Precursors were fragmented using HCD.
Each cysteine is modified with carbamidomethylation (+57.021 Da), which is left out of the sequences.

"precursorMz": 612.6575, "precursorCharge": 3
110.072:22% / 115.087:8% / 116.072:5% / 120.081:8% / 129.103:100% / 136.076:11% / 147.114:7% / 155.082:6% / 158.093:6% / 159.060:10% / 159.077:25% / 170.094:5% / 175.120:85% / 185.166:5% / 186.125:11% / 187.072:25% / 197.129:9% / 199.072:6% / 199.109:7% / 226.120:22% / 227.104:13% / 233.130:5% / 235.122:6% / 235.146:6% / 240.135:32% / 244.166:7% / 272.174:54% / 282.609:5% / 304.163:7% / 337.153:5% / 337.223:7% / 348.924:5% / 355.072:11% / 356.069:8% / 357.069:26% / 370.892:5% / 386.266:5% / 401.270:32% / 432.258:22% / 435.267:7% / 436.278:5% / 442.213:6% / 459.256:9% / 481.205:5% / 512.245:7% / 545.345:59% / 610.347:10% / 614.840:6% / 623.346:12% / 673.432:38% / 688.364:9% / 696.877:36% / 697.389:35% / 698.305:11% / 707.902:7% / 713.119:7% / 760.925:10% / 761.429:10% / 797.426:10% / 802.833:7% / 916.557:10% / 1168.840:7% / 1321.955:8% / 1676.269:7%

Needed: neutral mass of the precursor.
The expression (m/z − 1.00728) × 3 evaluates to 1834.951 Da.

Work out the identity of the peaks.
* 175.12 = y1 +R
* 304.16 = y2 +E
* 432.26 = y3 +K
* 545.35 = y4 +L
* 673.43 = y5 +K
* 337.22 = y5²⁺
* 401.27 = y6²⁺ +K
* 916.56 = y7 +D
* 623.35 = y10²⁺ +AEE
* 696.88 = y11²⁺ +F
* 760.93 = y12²⁺ +K
* 187.07 = b2 +DA
* 158.09 = y1-NH3
* 688.36 = y11-NH3²⁺
* 159.08 = a2
* 120.08 = imm F
* 761.43 = y12²⁺ 13C

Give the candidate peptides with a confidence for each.
DAEKFAEEDKKLKER (0.99)